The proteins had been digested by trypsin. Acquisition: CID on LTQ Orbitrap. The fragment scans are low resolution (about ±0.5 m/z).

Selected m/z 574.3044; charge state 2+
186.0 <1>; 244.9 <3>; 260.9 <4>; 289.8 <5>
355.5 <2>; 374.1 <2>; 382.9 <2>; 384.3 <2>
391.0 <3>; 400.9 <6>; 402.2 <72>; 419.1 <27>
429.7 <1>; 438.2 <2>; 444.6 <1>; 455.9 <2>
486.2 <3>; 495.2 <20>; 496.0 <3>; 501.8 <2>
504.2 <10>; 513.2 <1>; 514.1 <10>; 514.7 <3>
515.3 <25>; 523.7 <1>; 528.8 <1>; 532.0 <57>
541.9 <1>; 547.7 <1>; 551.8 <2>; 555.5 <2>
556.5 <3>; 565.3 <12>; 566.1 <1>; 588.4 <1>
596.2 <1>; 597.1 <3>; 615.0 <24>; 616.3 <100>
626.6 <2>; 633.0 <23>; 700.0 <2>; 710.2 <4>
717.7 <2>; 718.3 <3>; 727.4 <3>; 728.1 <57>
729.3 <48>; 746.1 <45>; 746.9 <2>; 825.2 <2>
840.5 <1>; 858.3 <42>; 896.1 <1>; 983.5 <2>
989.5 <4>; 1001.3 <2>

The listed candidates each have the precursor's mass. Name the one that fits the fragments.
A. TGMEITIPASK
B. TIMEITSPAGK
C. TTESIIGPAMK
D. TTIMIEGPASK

TGMEITIPASK, listed as A. b and y ions with a match: 15 for A, 4 for B, 6 for C and 5 for D.

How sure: confident
Labelled peaks: 402.2 y4; 515.3 y5 +I; 616.3 y6 +T; 729.3 y7 +I; 858.3 y8 +E; 989.5 y9 +M; 495.2 y9++; 419.1 b4; 532.0 b5 +I; 633.0 b6 +T; 746.1 b7 +I; 486.2 y9-H2O++; 514.7 y10-H2O++; 400.9 b4-H2O; 514.1 b5-H2O; 615.0 b6-H2O; 391.0 a4; 504.2 a5; 718.3 a7; 565.3 p-H2O++; 746.9 b7 isotope